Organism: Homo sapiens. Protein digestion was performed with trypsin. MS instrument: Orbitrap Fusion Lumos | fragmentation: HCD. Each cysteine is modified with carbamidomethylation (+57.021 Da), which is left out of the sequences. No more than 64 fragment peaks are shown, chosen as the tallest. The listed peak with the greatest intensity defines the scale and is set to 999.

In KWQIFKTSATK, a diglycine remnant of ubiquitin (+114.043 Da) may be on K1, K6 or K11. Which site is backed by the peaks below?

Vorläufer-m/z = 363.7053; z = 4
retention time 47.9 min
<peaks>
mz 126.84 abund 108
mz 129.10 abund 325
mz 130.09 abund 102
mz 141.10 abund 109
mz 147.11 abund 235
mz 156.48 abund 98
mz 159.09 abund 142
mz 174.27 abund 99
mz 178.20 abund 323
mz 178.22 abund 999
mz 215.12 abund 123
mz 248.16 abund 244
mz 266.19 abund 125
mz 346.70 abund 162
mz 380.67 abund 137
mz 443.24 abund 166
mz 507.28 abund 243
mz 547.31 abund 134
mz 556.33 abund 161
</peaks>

It is K6, and not K1, that fits b3+ at 443.24 and b4+ at 556.33. A fit to y1+ at 147.11, y2+ at 248.16 and y5+ at 507.28 is obtained with K6 and not with K11. Position of the modification: K6. Written out: KWQIFK[GG]TSATK.

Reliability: confident
Annotated peaks: 129.10 [y1-H2O+], 130.09 [y1-NH3+], 147.11 [y1+], 159.09 [imm(W)], 248.16 [y2+], 443.24 [b3+], 507.28 [y5+], 556.33 [b4+]